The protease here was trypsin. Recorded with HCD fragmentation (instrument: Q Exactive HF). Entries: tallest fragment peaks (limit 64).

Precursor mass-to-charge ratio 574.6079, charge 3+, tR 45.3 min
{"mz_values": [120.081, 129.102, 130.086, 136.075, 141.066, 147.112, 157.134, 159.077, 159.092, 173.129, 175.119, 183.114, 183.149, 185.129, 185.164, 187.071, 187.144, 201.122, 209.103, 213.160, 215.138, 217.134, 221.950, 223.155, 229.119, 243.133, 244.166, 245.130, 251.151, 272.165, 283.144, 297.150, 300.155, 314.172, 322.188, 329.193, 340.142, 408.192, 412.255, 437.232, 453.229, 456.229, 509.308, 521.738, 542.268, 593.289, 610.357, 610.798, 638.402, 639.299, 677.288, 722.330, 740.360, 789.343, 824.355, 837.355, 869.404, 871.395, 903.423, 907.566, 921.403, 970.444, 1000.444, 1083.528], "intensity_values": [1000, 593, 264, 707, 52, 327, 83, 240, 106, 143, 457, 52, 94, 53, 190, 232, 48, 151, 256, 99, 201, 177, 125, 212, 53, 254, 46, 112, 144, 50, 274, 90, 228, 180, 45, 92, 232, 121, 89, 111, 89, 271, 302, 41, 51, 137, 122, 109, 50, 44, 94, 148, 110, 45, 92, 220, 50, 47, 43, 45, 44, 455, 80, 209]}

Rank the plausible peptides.
DAIMAHITEFHSGHR (99%)

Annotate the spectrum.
{"120.081": "F immonium", "159.077": "a2", "175.119": "y1", "187.071": "b2", "297.150": "y5(2+)", "300.155": "b3", "322.188": "int AHI", "340.142": "int MAH", "453.229": "int IMAH", "456.229": "y4", "542.268": "y9(2+)", "593.289": "y5", "610.798": "y10(2+)", "639.299": "b6", "740.360": "y6", "869.404": "y7", "970.444": "y8", "1083.528": "y9"}
Probably mixed in: LEAIITPPPAK (2+), giving y1 147.112, b2 243.133, b3 314.172, y4 412.255, y5 509.308, y6 610.357